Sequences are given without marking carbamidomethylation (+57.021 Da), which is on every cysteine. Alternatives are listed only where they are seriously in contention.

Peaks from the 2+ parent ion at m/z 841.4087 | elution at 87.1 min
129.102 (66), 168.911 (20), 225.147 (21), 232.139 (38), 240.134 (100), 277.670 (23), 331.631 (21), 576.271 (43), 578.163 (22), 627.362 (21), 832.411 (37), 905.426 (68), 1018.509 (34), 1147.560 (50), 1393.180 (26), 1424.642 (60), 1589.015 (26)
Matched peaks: 232.14 (y2), 576.27 (y5), 905.43 (y8), 1018.51 (y9), 1147.56 (y10), 240.13 (b2-H2O)
Peptide candidates: {"EKGGYEITIDTQDGR": "probable"}
Mods: none | Calculated monoisotopic mass: 1680.7955 Da | Precursor error: +4.4 ppm | Intensity explained: 49% | Protein match: Cytochrome f (petA, Q6YXL3) | Protein positions: 221-235

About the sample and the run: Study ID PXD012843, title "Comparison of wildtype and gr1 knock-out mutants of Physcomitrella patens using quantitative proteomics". In terms of species, the sample is from Physcomitrium patens. Sample details: material: protonema; treatment: low light; mixed genotypes: wild type background (plastid roGFP2 sensor line) and gr1 knockout. The proteins were cleaved with trypsin. Precursors were fragmented using HCD; instrument: Q Exactive.